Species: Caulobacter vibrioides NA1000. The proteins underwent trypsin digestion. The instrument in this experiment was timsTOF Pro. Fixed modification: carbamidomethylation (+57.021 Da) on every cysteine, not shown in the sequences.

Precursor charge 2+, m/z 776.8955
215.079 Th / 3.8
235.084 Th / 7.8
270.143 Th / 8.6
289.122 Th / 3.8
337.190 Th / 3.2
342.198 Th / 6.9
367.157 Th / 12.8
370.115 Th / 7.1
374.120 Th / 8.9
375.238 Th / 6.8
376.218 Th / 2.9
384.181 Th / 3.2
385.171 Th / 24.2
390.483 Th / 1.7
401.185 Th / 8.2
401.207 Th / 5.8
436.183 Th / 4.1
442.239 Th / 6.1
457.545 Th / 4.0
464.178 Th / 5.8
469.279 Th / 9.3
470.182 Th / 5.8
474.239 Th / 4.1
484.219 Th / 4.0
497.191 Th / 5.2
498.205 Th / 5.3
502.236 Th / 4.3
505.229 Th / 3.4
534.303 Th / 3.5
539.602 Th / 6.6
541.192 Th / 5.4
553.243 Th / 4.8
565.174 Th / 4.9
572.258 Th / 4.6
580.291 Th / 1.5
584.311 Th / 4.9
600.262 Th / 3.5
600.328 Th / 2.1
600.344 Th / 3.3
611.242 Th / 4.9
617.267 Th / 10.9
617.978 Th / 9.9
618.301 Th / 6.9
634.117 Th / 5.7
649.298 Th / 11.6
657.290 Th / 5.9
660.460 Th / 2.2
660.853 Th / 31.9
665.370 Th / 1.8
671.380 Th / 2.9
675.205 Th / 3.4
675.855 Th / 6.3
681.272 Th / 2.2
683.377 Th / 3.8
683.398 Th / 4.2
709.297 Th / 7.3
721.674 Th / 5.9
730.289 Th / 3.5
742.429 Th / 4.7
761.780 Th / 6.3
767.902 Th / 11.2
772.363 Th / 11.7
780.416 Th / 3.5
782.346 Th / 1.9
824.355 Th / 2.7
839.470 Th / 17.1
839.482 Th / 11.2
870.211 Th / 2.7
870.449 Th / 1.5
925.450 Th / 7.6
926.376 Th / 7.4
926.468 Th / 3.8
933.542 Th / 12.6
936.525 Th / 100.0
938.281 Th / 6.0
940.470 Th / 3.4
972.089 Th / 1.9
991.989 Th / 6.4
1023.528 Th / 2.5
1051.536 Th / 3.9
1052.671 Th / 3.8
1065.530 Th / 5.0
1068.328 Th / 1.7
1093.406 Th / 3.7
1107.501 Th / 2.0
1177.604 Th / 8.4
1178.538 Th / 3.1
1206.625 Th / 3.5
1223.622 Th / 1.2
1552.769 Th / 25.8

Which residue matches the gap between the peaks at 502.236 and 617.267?
With a residue mass of 115.027, aspartate (D) matches the gap of 115.031.

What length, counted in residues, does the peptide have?
It has 16 residues.

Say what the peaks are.
375.238 = y3; 600.344 = y6; 671.380 = y7; 742.429 = y8; 839.470 = y9; 936.525 = y10; 1051.536 = y11; 1223.622 = y13; 660.853 = y14^2; 401.185 = b4; 502.236 = b5; 617.267 = b6; 1107.501 = b12; 1178.538 = b13; 1206.625 = y13-17; 484.219 = b5-18; 474.239 = a5; 767.902 = precursor-18^2; 1552.769 = precursor; 270.143 = internal TPA; 385.171 = internal PATD

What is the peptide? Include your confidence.
MTPATDPPAAPGAVTR, near certain, 99%

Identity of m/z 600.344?
m/z 600.344, ion y6, the last 6 residues (PGAVTR), charge 1+.

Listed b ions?
b4, b5, b6, b12 and b13.

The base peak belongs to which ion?
Peak at m/z 936.525, assigned y10: the last 10 residues (PPAAPGAVTR), charge 1+.

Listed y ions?
y3, y6, y7, y8, y9, y10, y11, y13 and y14.